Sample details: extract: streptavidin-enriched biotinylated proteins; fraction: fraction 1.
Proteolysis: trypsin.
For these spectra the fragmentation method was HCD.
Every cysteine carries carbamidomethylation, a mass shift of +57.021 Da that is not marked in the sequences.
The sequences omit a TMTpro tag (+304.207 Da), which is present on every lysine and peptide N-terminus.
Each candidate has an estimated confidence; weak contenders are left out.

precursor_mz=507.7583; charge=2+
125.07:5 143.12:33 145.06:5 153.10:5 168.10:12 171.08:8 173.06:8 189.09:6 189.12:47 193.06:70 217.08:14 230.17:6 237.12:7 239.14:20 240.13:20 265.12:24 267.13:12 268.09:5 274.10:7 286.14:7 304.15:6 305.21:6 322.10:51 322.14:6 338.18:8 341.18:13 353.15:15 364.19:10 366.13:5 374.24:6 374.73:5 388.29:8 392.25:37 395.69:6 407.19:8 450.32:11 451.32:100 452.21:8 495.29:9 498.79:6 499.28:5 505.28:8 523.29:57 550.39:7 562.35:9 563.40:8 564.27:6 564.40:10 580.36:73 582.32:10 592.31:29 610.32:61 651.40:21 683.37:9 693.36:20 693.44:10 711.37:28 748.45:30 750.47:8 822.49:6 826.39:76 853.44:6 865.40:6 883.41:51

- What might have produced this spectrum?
    SMSTDGL (confident)

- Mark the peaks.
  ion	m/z
y2	189.12
internal TDG	274.10
y3-18	286.14
y3	304.15
intact tag	305.21
b1	392.25
a2	495.29
b2-18	505.28
b2	523.29
a3	582.32
b3-18	592.31
b3	610.32
a4	683.37
b4-18	693.36
b4	711.37
b5	826.39
b6-18	865.40
b6	883.41